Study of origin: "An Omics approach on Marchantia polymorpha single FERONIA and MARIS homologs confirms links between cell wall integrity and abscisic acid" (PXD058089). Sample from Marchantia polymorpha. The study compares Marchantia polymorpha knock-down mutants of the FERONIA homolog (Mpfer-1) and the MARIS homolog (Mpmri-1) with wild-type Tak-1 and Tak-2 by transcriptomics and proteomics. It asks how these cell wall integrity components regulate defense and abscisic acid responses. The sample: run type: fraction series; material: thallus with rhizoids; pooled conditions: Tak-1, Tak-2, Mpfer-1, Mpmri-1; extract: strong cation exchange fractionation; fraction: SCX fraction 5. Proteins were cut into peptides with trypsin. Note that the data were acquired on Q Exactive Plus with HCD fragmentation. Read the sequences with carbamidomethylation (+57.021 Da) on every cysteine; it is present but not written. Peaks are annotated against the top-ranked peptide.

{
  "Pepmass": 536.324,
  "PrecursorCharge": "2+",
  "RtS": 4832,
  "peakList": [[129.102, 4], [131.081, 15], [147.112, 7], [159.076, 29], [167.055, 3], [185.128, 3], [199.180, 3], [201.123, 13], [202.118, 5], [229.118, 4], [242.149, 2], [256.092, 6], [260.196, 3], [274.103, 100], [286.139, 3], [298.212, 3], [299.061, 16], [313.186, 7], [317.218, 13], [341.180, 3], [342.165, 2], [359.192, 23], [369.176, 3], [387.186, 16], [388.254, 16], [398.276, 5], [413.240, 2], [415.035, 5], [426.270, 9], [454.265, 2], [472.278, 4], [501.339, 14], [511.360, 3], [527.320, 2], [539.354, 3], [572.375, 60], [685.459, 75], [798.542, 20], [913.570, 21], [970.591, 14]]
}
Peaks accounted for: y1 +K (147.112); y2 +L (260.196); y3 +G (317.218); y4 +A (388.254); y5 +L (501.339); y6 +A (572.375); y7 +I (685.459); y8 +I (798.542); y9 +D (913.570); y10 +G (970.591); b2 +TG (159.076); b3 +D (274.103); b4 +I (387.186); y1-H2O (129.102); b3-H2O (256.092); b4-H2O (369.176); a2 (131.081); a4 (359.192); precursor-H2O 2+ (527.320); IA internal (185.128); DI-CO internal (201.123); DI internal (229.118); LAG internal (242.149); GDI internal (286.139); IIA internal (298.212); ALAG internal (313.186); DIIA internal (413.240)
Top candidate: TGDIIALAGLK
Probability: 0.99
Alternative assignments: -
Modified residues: none
Elemental formula: C48H86N12O15
Monoisotopic mass: 1070.6336 Da
Explained intensity: 88%
Cleavages seen: 10 of 10
Protein: Elongation factor G, chloroplastic (AXG93_4577s1040, A0A176W5Y1)
Protein positions: 464-474
Species: Marchantia polymorpha
Measured neutral mass: 1070.633 Da
Order taken from the database: none